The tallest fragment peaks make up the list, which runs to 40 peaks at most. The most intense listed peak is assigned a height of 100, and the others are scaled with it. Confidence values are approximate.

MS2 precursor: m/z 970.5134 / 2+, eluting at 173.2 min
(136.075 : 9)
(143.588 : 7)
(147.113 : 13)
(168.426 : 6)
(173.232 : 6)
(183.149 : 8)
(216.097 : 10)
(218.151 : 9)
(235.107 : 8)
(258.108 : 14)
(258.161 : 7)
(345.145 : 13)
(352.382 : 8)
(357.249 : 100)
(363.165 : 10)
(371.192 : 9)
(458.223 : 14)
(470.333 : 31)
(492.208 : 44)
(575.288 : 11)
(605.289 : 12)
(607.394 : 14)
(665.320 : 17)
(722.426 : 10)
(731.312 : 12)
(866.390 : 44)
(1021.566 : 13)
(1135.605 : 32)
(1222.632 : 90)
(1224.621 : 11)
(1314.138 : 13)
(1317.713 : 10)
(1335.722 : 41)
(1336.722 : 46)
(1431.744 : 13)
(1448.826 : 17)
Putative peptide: FSQELLSNGELN[+0.9840]HLPLK
P(correct): 98%
Molecular formula: C87H138N22O28
Theoretical neutral mass: 1939.0051 Da
Intensity explained: 73%
Species: Homo sapiens
Measured neutral mass: 1939.012 Da
Order not shown by the fragments: F1-S2, G9-L11, P15-L16
Peak assignments:
147.113 → y1
216.097 → internal-SQ
235.107 → b2
258.108 → internal-QE
357.249 → y3
363.165 → b3
371.192 → internal-QEL
458.223 → internal-SQEL
470.333 → y4
492.208 → b4
605.289 → b5
607.394 → y5
722.426 → y6
1021.566 → y9
1135.605 → y10
1222.632 → y11
1317.713 → y12-18
1335.722 → y12
1336.722 → y12 M+1
1448.826 → y13

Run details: In terms of species, the sample is from Homo sapiens. Sample details: material: peripheral blood mononuclear cell nuclear extract; treatment: none (nuclear proteome); extract: nuclear extract, FASP digest; method: label-free, SAX fractionation; fraction: SAX pH 5. Proteolysis was carried out with trypsin. The fragments were produced by HCD.